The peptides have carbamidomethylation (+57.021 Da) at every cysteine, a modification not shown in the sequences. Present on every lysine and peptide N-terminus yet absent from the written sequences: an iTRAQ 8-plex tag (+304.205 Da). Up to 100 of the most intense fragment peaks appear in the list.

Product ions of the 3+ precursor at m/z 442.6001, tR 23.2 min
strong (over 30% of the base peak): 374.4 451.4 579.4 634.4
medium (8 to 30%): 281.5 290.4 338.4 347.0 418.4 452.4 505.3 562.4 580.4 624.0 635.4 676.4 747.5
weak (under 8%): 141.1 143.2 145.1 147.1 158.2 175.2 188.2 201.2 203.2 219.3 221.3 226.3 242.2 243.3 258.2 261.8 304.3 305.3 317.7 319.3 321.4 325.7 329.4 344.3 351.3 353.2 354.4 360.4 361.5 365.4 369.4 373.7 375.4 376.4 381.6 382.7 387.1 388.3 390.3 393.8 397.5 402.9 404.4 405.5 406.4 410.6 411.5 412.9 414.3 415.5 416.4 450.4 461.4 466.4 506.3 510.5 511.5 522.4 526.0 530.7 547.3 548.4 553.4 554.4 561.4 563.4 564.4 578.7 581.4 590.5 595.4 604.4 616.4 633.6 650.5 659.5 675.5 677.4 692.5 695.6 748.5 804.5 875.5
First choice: EAELGAK, 98%
Formula: C44[13C]14H100N14[15N]2O18; Calculated mass: 1324.7812 Da; Error: -2.0 ppm; Share of listed intensity explained: 60%; Backbone bonds with an ion: 5 of 6; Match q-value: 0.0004
Fragment matches: 290.4 is y3++, 338.4 is y4-NH3++, 347.0 is y4++, 374.4 is b4++, 451.4 is y1, 452.4 is y1 isotope, 505.3 is b2, 506.3 is b2 isotope, 522.4 is y2, 561.4 is y3-H2O, 562.4 is y3-NH3, 563.4 is y3-NH3 isotope, 579.4 is y3, 580.4 is y3 isotope, 616.4 is b3-H2O, 634.4 is b3, 635.4 is b3 isotope, 692.5 is y4, 747.5 is b4, 748.5 is b4 isotope, 875.5 is b6

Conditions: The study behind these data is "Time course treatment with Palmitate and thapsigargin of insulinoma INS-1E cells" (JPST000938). Organism: Rattus rattus. The sample: material: INS-1E insulinoma cells; strain: INS-1E. The enzyme used for digestion was trypsin. These are CID spectra acquired on LTQ Orbitrap Velos. Fragment tolerance: 0.5 m/z.